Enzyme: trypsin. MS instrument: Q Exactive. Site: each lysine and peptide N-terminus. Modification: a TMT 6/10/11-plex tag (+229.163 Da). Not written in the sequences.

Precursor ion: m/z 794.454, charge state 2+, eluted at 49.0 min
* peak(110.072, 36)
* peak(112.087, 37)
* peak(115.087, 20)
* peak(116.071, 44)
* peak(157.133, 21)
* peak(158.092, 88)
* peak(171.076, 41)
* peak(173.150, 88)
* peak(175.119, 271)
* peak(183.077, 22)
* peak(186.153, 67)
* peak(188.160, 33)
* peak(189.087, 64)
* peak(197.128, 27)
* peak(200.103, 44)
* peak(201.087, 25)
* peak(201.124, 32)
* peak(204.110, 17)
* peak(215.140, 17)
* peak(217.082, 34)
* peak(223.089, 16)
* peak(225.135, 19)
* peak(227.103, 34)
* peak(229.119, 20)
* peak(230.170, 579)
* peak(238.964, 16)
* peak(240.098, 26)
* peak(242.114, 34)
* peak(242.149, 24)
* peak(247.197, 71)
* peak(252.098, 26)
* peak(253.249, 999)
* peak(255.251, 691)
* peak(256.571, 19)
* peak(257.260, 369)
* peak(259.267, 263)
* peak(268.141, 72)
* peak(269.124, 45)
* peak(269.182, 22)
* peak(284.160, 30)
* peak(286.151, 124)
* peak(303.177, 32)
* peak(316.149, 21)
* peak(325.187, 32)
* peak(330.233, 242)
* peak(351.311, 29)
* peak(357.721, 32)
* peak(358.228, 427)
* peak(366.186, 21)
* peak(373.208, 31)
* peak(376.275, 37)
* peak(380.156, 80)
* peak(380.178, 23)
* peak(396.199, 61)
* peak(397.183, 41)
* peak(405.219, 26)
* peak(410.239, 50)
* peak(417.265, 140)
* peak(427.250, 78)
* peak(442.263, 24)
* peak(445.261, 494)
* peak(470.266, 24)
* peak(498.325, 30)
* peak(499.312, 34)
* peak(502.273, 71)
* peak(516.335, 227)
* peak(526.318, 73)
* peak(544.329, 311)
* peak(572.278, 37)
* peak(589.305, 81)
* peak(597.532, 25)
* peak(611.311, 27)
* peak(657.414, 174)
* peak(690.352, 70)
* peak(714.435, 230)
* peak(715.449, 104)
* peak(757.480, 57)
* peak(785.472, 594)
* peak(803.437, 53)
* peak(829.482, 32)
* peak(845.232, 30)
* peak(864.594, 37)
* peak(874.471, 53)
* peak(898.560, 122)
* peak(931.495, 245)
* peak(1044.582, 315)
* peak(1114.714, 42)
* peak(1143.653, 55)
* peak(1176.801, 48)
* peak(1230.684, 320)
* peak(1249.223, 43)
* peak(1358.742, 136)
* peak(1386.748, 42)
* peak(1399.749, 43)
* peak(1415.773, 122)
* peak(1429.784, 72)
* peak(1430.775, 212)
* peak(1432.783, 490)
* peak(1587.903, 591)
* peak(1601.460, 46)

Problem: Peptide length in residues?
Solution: It contains 13 residues.

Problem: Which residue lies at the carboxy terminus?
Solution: Arginine [R].

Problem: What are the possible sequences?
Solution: QSVLGAITSAQQR
Certainty: 99%

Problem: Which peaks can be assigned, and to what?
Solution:
m/z 175.119: y1
m/z 303.177: y2
m/z 502.273: y4
m/z 589.305: y5
m/z 690.352: y6
m/z 803.437: y7
m/z 874.471: y8
m/z 931.495: y9
m/z 1044.582: y10
m/z 1143.653: y11
m/z 1230.684: y12
m/z 358.228: b1
m/z 445.261: b2
m/z 544.329: b3
m/z 657.414: b4
m/z 714.435: b5
m/z 785.472: b6
m/z 898.560: b7
m/z 158.092: y1-NH3
m/z 286.151: y2-NH3
m/z 572.278: y5-NH3
m/z 427.250: b2-H2O
m/z 526.318: b3-H2O
m/z 330.233: a1
m/z 417.265: a2
m/z 516.335: a3
m/z 757.480: a6
m/z 1587.903: precursor
m/z 171.076: internal-TS-H2O
m/z 189.087: internal-TS
m/z 197.128: internal-IT-H2O
m/z 200.103: internal-AQ
m/z 215.140: internal-IT
m/z 242.149: internal-LGA
m/z 373.208: internal-AITS
m/z 112.087: immonium R-NH3
m/z 230.170: cleaved tag

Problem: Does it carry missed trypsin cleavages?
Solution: Missed cleavages: none.

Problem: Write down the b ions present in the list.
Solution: b1, b2, b3, b4, b5, b6 and b7.

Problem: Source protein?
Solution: Ethylene-responsive transcription factor 13 (KIW84_013405, A0A9D5BKB0, Pisum sativum), residues 111 to 123; it is shared, with other genes numbering 1.